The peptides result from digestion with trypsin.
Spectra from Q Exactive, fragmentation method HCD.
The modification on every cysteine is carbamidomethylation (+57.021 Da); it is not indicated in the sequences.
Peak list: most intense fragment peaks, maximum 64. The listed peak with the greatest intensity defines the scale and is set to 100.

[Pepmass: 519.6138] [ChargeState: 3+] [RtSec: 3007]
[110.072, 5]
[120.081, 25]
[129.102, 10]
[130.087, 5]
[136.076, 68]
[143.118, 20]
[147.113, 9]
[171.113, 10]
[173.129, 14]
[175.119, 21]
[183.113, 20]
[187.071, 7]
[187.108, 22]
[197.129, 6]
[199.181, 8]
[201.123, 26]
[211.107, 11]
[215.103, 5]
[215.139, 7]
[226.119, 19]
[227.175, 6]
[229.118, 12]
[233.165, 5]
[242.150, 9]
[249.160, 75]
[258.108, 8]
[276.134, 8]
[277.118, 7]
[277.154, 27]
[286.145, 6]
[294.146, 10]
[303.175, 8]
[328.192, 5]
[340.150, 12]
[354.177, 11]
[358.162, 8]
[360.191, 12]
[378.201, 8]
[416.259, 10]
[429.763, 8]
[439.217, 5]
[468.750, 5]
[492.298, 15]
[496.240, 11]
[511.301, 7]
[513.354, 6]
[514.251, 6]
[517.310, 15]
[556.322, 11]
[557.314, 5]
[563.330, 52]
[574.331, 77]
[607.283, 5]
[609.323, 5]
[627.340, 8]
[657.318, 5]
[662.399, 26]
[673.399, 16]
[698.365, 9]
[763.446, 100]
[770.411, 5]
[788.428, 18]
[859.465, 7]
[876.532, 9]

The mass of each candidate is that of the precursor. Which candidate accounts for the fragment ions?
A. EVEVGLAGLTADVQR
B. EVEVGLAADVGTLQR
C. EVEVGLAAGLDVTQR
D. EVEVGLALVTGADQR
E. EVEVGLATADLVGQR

EVEVGLAADVGTLQR, labeled B. Matched b and y ion counts: 8 for A, 13 for B, 9 for C, 8 for D and 8 for E.

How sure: very high, 99%
Fragment matches:
175.119: y(1)
201.123: a(2)
211.107: b(2)-18
229.118: b(2)
242.150: GLA internal
258.108: AAD internal
303.175: y(2)
340.150: b(3)-18
358.162: b(3)
416.259: y(3)
439.217: b(4)-18
496.240: b(5)-18
514.251: b(5)
517.310: y(4)
556.322: y(5)-18
574.331: y(5)
609.323: b(6)-18
627.340: b(6)
673.399: y(6)
698.365: b(7)
770.411: y(7)-18
788.428: y(7)
859.465: y(8)
Likely also present: YLTVAAVFR [z=2] - b(2) 277.154, b(3) 378.201, y(5) 563.330, y(6) 662.399, y(7) 763.446, y(8) 876.532